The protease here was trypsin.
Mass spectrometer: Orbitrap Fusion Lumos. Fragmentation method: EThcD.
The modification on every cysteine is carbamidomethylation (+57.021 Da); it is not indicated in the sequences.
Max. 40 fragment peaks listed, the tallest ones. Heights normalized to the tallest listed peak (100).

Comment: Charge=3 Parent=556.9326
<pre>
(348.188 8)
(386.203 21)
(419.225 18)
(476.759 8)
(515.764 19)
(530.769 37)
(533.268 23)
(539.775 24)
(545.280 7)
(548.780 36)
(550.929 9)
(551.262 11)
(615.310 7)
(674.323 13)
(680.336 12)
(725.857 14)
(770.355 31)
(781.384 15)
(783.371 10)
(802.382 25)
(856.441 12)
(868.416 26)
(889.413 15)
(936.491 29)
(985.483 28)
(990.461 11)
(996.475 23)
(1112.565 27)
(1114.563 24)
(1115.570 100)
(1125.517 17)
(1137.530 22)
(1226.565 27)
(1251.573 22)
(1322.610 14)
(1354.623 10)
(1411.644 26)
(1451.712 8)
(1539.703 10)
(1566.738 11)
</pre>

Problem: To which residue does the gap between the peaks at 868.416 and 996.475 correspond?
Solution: That is a gap of 128.059, so it matches glutamine (Q) (residue mass 128.059).

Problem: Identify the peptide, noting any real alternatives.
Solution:
#1 SDKANFTSQETQGAGK: confident, 99%

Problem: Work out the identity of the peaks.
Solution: 770.355 [c15²⁺] | 1226.565 [c11] | 1411.644 [c13] | 868.416 [c8] | 802.382 [z8] | 533.268 [c5] | 996.475 [c9] | 1137.530 [z11] | 1251.573 [z12] | 419.225 [c4] | 1125.517 [c10] | 889.413 [z9] | 781.384 [c7] | 725.857 [z14²⁺] | 1322.610 [z13] | 674.323 [z7] | 680.336 [c6] | 551.262 [precursor-NH3³⁺] | 1566.738 [z15+H] | 990.461 [z10] | 783.371 [z15²⁺] | 1539.703 [c15] | 1354.623 [c12] | 550.929 [precursor-H2O³⁺] | 1451.712 [z14+H] | 348.188 [c3] | 545.280 [z6]

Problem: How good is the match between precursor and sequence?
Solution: Against the calculated m/z of 556.9323, the error is +0.5 ppm.

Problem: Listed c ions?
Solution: c3, c4, c5, c6, c7, c8, c9, c10, c11, c12, c13 and c15.

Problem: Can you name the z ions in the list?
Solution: z6, z7, z8, z9, z10, z11, z12, z13, z14 and z15.